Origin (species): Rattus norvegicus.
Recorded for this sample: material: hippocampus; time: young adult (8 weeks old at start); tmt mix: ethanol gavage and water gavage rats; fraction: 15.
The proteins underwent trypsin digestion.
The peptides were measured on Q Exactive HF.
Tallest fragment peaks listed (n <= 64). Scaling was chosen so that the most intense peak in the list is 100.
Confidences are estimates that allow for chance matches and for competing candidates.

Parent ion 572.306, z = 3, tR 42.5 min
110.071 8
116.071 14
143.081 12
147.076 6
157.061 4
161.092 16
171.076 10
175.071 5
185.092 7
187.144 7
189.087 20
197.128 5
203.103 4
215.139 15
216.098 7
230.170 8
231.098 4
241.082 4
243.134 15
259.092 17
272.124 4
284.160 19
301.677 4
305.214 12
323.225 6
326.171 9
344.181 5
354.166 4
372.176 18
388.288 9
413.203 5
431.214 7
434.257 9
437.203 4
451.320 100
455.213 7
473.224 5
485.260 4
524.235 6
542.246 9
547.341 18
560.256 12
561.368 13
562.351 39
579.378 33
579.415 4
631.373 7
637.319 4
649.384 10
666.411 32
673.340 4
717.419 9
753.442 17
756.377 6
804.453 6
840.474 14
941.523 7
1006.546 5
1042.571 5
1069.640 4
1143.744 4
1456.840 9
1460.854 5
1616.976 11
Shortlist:
* STIEEITTSSSQK[TMTpro]	99%
Modified residues: a TMTpro tag on K13; Theoretical neutral mass: 1713.8957 Da; Intensity explained: 75%; Bonds covered: 10 of 12; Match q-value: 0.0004; Protein's organism: Rattus norvegicus; Order not fixed by the main ion series: S1-T2, I3-E4
Assigned peaks: 147.08: int SS-CO, 157.06: int SS-H2O, 161.09: a2, 171.08: b2-H2O, 175.07: int SS, 185.09: int TT-H2O, 187.14: int TI-CO, 189.09: b2, 197.13: int TI-H2O, 203.10: int TT, 215.14: int TI, 216.10: int SQ, 231.10: int EE-CO, 241.08: int EE-H2O, 243.13: int IE, 259.09: int EE, 284.16: b3-H2O, 305.21: whole tag, 326.17: int TIE-H2O, 344.18: int TIE, 354.17: int IEE-H2O, 372.18: int IEE, 413.20: b4-H2O, 431.21: b4, 451.32: y1, 473.22: int TIEE, 485.26: int IEEI, 542.25: b5-H2O, 560.26: b5, 561.37: y2-H2O, 562.35: y2-NH3, 579.38: y2, 649.38: y3-NH3, 666.41: y3, 673.34: b6, 753.44: y4, 756.38: b7-H2O, 840.47: y5, 941.52: y6, 1042.57: y7